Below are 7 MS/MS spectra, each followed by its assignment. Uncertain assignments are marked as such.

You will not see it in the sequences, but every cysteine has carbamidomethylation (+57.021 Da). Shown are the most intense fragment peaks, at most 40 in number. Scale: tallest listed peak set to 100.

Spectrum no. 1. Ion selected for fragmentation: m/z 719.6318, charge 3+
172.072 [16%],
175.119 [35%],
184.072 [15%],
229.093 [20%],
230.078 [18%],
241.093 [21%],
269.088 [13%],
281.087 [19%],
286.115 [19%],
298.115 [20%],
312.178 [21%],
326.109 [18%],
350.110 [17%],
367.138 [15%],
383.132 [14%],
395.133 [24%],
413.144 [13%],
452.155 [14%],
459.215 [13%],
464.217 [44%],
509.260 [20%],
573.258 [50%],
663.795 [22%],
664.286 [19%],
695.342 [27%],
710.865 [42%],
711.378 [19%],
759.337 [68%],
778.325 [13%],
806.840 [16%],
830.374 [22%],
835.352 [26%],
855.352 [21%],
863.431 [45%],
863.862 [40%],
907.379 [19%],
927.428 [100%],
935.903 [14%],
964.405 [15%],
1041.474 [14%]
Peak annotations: 175.119 y1 +R, 312.178 y2 +H, 459.215 y3 +M(ox), 573.258 y4 +N, 759.337 y5 +W, 830.374 y6 +A, 927.428 y7 +P, 464.217 y7^2, 1041.474 y8 +N, 663.795 y12^2, 778.325 y15^2 +GGN(deam), 806.840 y16^2 +G, 835.352 y17^2 +G, 863.862 y18^2 +G, 907.379 y19^2 +S, 964.405 y21^2 +GG, 229.093 b3 +GGN, 286.115 b4 +G, 509.260 y4-CH4SO, 695.342 y5-CH4SO, 863.431 y7-CH4SO, 855.352 y18-NH3^2, 269.088 b4-NH3, 326.109 b5-NH3, 413.144 b6-NH3, 172.072 int(GN), 230.078 int(GGN(deam))
Assignment: GGNGGSGGGGGN(deam)GGGNNPAWNM(ox)HR isolated at M+1
Confidence: medium, 70%
Other contenders: GGNGGSGGGGGNGGGN(deam)NPAWNM(ox)HR isolated at M+1 - very low, 15%

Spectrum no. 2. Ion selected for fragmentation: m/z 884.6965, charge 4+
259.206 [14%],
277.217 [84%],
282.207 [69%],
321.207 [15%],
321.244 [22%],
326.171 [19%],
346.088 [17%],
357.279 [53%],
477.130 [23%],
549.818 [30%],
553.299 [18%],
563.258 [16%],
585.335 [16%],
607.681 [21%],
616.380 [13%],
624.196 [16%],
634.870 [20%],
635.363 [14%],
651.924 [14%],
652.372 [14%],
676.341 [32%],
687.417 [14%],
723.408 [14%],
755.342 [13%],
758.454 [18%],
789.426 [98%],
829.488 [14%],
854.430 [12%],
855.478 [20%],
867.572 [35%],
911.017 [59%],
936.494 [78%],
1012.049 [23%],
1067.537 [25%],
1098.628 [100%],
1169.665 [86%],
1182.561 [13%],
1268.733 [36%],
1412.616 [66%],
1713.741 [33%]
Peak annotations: 616.380 y7, 687.417 y8 +A, 758.454 y9 +A, 829.488 y10 +A, 1098.628 y13 +PTA, 549.818 y13^2, 1169.665 y14 +A, 585.335 y14^2, 1268.733 y15 +V, 634.870 y15^2, 911.017 y20^2, 607.681 y20^3, 1012.049 y22^2 +SD, 563.258 b4, 676.341 b5 +L, 789.426 b6 +L, 936.494 b7 +F, 1067.537 b8 +M, 1182.561 b9 +D, 1412.616 b11 +DD, 1713.741 b14 +VSD, 326.171 int(DPL), 346.088 int(DDD), 477.130 int(MDDD), 553.299 int(PLDNL)
Assignment: NRYELLFMDDDVSDPLDNLVAPTAAAAAAAAGKK isolated at M+2
Confidence: fairly high, 90%

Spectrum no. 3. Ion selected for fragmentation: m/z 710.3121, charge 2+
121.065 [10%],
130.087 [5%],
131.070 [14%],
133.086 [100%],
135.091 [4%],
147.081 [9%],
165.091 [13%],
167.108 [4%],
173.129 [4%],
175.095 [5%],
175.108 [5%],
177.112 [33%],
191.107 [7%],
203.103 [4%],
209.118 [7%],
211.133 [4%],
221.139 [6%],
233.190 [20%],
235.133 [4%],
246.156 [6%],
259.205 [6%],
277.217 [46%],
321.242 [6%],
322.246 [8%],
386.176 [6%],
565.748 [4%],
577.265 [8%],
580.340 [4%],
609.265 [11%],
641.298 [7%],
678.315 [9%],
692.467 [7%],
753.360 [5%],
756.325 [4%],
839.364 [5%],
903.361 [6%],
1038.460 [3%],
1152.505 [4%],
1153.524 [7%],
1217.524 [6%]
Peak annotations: 246.156 y2 +AR, 641.298 y5 +HEE, 756.325 y6 +D, 903.361 y7 +M(ox), 565.748 y10^2 +GGI, 1217.524 y11 +S, 609.265 y11^2, 203.103 b2 +TT, 839.364 y7-CH4SO, 1153.524 y11-CH4SO, 577.265 y11-CH4SO^2, 175.108 a2, 678.315 p-CH4SO^2
Assignment: TTSGGIM(ox)DHEEAR
Confidence: fairly high, 90%
Precursor mass error: +0.0 ppm

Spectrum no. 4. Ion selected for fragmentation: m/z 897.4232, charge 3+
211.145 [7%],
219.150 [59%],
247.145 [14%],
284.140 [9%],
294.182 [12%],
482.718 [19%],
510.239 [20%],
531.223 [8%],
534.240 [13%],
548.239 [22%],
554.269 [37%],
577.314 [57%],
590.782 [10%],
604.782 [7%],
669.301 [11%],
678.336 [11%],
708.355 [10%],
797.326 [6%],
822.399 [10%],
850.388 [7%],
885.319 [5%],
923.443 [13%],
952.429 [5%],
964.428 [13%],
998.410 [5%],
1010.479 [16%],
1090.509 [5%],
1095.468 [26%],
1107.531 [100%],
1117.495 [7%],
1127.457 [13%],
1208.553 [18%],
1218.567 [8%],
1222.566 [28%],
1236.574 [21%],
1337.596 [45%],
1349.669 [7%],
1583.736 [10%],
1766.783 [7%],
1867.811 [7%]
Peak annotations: 294.182 y2 +FK, 577.314 y4 +PW, 708.355 y5 +M, 822.399 y6 +N, 923.443 y7 +T, 1010.479 y8 +S, 1107.531 y9 +P, 554.269 y9^2, 1236.574 y10 +E, 1349.669 y11 +L, 1766.783 y15, 952.429 y16^2 +H, 1117.495 y19^2 +SGW, 1222.566 y21^2 +PI, 247.145 b2 +FV, 1583.736 b14, 1090.509 y9-NH3, 1218.567 y10-H2O, 219.150 a2, 211.145 int(PI), 284.140 int(PW), 531.223 int(PSTNM), 678.336 int(PISGWH)
Assignment: FVPISGWHGDNMLEPSTNMPWFK
Confidence: high, 99%
Precursor mass error: +0.8 ppm

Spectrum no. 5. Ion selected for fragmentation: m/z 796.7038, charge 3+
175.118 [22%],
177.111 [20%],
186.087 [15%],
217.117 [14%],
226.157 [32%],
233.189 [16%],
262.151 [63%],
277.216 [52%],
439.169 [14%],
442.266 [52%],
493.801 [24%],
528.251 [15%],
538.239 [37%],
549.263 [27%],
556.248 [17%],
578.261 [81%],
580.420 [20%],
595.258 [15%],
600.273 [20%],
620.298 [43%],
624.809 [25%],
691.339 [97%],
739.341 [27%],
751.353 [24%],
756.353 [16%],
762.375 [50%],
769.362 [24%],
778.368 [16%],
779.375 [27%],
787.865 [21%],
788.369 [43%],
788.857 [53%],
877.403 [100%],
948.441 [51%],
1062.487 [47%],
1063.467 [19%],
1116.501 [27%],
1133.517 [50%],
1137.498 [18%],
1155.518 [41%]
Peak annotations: 175.118 y1 +R, 262.151 y2 +S, 549.263 y5 +TAD, 620.298 y6 +A, 691.339 y7 +A, 762.375 y8 +A, 877.403 y9 +N(deam), 948.441 y10 +A, 1062.487 y11 +N, 1133.517 y12 +A, 556.248 b9, 769.362 b12 +GGV, 1155.518 b17, 1116.501 y12-NH3, 439.169 b8-H2O, 538.239 b9-H2O, 595.258 b10-H2O, 751.353 b12-H2O, 1137.498 b17-H2O, 528.251 a9, 186.087 int(NA)
Assignment: GGGGGGGGVGGVGGSNAVANAN(deam)AAATADSR isolated at M+1
Confidence: fairly high, 90%

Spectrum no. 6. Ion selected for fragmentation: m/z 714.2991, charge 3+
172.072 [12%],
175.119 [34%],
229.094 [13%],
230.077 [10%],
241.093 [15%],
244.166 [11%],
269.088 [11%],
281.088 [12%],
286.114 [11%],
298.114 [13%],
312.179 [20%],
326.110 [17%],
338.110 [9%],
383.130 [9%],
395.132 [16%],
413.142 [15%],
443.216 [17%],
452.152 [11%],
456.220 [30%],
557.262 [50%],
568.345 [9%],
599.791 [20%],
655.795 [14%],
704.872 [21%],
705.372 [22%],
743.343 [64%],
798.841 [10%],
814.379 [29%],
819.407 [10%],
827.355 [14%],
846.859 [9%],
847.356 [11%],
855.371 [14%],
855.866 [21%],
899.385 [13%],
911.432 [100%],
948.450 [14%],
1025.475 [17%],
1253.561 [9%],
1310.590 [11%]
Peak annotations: 175.119 y1 +R, 312.179 y2 +H, 443.216 y3 +M, 557.262 y4 +N, 743.343 y5 +W, 814.379 y6 +A, 911.432 y7 +P, 456.220 y7^2, 1025.475 y8 +N, 1253.561 y11 +GGN, 1310.590 y12 +G, 655.795 y12^2, 798.841 y16^2, 827.355 y17^2 +G, 855.866 y18^2 +G, 899.385 y19^2 +S, 229.094 b3 +GGN, 286.114 b4 +G, 847.356 y18-NH3^2, 269.088 b4-NH3, 326.110 b5-NH3, 413.142 b6-NH3, 172.072 int(GN), 230.077 int(GGN(deam))
Assignment: GGNGGSGGGGGN(deam)GGGNNPAWNMHR isolated at M+1
Confidence: fairly high, 90%

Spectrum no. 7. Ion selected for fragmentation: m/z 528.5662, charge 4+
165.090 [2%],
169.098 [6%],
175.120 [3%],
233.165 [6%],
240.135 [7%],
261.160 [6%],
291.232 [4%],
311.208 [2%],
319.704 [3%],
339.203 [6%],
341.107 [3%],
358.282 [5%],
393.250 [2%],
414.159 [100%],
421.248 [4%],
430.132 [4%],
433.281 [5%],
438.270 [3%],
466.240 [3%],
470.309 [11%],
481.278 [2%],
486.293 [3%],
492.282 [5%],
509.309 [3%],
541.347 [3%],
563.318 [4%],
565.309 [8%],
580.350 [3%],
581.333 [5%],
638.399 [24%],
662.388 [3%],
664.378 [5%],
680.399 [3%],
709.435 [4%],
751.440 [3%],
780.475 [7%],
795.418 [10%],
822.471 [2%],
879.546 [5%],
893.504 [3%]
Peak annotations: 175.120 y1 +R, 470.309 y4 +PVV, 541.347 y5 +A, 638.399 y6 +P, 319.704 y6^2, 709.435 y7 +A, 780.475 y8 +A, 879.546 y9 +V, 581.333 b6, 680.399 b7 +V, 751.440 b8 +A, 822.471 b9 +A, 893.504 b10 +A, 421.248 b4-H2O, 492.282 b5-H2O, 563.318 b6-H2O, 662.388 b7-H2O, 240.135 int(AAP), 339.203 int(PAAV), 438.270 int(PAAVV), 509.309 int(PAAVVA)
Assignment: EPLVAAVAAAPAAVVAAPAPVVR isolated at M+1
Confidence: high, 99%

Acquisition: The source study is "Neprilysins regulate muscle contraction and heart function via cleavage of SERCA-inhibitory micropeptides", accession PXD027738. The biological source of the sample is Drosophila melanogaster. Larval homogenates in DDM lysis buffer; anti-GFP MicroBead pull-down; on-column reduction, alkylation and trypsin/LysC digestion; nano-RP C18 LC, 60 min gradient; Q Exactive Plus Orbitrap with HCD; label-free quantification. Sample conditions: material: third instar larvae; genotype: mef2-Gal4 > UAS-Nep4A::roGFP (muscle overexpression of GFP-tagged Nep4); treatment: bait: Nep4A::roGFP; extract: anti-GFP pull-down, on-bead tryptic digest. The sample was digested using trypsin.